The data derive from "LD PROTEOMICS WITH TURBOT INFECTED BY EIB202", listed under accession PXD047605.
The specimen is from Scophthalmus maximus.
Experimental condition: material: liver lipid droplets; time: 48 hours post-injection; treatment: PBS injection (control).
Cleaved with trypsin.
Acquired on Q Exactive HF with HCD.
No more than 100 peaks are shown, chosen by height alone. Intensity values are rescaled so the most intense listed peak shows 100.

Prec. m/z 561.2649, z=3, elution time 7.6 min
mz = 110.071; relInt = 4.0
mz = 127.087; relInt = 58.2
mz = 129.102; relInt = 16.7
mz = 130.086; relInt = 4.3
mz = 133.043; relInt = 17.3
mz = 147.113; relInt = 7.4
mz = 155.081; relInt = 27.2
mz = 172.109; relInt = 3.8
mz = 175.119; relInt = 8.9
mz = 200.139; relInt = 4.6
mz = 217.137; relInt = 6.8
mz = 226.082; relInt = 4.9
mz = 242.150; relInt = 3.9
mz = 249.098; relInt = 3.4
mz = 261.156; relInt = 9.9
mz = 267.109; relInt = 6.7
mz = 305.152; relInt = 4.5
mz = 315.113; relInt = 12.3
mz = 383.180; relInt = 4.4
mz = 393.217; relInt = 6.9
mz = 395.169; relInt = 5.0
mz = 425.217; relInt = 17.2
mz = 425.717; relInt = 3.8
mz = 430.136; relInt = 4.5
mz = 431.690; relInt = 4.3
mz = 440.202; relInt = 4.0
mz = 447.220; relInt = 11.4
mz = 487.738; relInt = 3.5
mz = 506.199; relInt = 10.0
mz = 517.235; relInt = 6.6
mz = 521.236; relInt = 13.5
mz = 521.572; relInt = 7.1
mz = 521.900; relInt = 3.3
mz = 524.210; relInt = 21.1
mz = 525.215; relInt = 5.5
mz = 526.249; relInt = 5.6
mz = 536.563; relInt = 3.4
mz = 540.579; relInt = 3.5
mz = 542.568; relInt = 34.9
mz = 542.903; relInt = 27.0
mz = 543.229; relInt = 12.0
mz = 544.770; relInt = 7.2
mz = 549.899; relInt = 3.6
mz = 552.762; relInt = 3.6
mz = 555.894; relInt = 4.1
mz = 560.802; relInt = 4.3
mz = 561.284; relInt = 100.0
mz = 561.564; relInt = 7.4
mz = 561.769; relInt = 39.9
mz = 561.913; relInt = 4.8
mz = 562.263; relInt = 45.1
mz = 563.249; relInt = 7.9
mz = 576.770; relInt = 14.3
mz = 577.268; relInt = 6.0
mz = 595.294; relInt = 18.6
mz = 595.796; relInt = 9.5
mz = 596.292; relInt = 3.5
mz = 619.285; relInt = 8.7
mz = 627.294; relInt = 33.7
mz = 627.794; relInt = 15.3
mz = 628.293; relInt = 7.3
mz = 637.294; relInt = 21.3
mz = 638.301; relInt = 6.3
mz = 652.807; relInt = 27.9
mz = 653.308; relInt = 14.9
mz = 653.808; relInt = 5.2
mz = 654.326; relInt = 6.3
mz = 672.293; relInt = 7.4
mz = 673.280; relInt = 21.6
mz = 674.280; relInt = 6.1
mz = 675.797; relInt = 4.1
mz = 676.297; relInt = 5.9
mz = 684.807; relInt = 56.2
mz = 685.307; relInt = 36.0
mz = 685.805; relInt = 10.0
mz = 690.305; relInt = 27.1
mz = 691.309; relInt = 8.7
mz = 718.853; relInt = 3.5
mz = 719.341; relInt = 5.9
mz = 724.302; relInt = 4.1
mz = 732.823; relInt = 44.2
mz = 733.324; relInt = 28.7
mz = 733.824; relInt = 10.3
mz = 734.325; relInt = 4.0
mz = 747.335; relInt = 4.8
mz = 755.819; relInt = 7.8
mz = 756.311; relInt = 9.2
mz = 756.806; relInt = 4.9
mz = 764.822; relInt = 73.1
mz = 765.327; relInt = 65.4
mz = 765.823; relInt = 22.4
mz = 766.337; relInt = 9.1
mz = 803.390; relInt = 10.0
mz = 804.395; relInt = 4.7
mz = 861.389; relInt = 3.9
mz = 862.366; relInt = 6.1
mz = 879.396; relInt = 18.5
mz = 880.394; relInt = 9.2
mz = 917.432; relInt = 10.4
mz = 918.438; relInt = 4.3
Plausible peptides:
- EHQELQNLQDGENK (99%)
Molecular formula: C68H108N22O28; Theoretical neutral mass: 1680.7703 Da; Precursor error: +1.5 ppm; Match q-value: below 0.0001; Precursor neutral mass: 1680.773 Da
Peaks accounted for: 690.305: y6; 673.280: y6-17; 637.294: b5; 524.210: b4; 879.396: b7; 129.102: y1-18; 447.220: y4; 917.432: y8; 803.390: y7; 506.199: b4-18; 261.156: y2; 880.394: b7 13C; 619.285: b5-18; 691.309: y6 13C; 147.113: y1; 672.293: y6-18; 267.109: b2; 638.301: b5 13C; 862.366: b7-17; 674.280: y6-17 13C; 525.215: b4 13C; 395.169: b3; 804.395: y7 13C; 383.180: b6^2; 130.086: y1-17; 431.690: b7-17^2; 918.438: y8 13C; 440.202: b7^2; 110.071: imm H; 861.389: b7-18; 487.738: b8-18^2; 249.098: b2-18